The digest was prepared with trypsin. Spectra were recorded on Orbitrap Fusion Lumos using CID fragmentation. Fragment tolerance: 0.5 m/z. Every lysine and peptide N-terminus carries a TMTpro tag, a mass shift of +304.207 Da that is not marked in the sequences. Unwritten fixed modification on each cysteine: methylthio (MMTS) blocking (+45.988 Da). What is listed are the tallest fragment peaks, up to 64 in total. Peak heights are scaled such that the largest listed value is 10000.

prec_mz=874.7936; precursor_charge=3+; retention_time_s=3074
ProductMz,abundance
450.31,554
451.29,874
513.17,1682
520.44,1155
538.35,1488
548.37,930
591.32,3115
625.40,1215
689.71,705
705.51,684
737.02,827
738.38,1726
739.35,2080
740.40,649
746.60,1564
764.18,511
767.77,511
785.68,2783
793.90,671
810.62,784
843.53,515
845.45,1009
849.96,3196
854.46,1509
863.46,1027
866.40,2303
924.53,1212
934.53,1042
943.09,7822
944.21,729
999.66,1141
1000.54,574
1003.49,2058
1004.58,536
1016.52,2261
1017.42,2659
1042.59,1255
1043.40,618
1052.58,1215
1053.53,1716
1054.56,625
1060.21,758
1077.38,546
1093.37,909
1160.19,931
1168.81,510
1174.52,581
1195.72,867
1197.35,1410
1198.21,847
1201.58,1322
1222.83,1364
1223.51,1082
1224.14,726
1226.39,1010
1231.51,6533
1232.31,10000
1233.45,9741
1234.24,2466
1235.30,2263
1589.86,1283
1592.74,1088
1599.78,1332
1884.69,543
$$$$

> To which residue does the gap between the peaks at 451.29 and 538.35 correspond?
Spacing 87.06 -> serine (S), residue mass 87.03.

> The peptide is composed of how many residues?
Its length is 16 residues.

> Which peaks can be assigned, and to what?
b12²⁺ = 943.09 | b10²⁺ = 849.96 | b3 = 591.32 | b9²⁺ = 785.68 | y13²⁺ = 1016.52 | y4 = 738.38 | y7 = 1053.53 | y2 = 538.35 | y3 = 625.40 | y6 = 924.53 | b2 or y2-H2O = 520.44 | b13²⁺ = 999.66 | y1 = 451.29 | y7 13C = 1054.56 | b15-H2O²⁺ = 1077.38 | b12 = 1884.69 | y8 = 1168.81

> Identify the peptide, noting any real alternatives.
SQAPCANKDEADLSSK - 0.99

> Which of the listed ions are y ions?
y1, y2, y3, y4, y6, y7, y8 and y13.